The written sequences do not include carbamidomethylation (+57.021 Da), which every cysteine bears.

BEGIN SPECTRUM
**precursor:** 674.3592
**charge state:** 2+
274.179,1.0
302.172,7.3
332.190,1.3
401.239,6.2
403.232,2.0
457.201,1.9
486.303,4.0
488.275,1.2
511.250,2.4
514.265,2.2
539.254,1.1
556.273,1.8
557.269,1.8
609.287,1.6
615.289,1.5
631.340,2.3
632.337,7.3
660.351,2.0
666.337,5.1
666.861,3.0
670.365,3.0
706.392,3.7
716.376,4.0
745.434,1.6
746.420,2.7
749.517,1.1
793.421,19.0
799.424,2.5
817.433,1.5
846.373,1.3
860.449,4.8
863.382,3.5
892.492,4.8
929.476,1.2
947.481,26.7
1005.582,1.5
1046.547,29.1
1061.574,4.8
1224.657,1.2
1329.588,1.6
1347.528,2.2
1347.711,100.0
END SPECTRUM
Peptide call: SK(hib)VSDLTQAANK (good, 90%)
Modifications: hydroxyisobutyrylation on K2 | Chemical formula: C56H98N16O22 | Calculated mass: 1346.7042 Da | Error: -0.2 ppm | Matched intensity: 72% | Backbone bonds with an ion: 8 of 11 | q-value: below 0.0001 | From protein: Desmin (Des, P31001) | Protein positions: 297-308 | Neutral mass: 1346.704 Da
Peak annotations: 274.179 [a2]; 302.172 [b2]; 332.190 [y3]; 401.239 [b3]; 403.232 [y4]; 488.275 [b4]; 514.265 [y5-NH3]; 632.337 [y6]; 716.376 [b6]; 745.434 [y7]; 799.424 [b7-H2O]; 817.433 [b7]; 860.449 [y8]; 929.476 [y9-H2O]; 947.481 [y9]; 1046.547 [y10]; 1347.711 [parent]

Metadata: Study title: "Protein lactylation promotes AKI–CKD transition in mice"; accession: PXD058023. This sample is of Mus musculus origin. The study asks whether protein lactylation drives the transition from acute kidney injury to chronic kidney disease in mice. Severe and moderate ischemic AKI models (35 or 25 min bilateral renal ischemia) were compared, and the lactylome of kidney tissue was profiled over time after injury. Sample conditions: material: kidney. Protein digestion was performed with trypsin. Analysis was carried out on timsTOF Pro. The peak lists were processed by MaxQuant, which moves fragments of known charge to their 1+ m/z.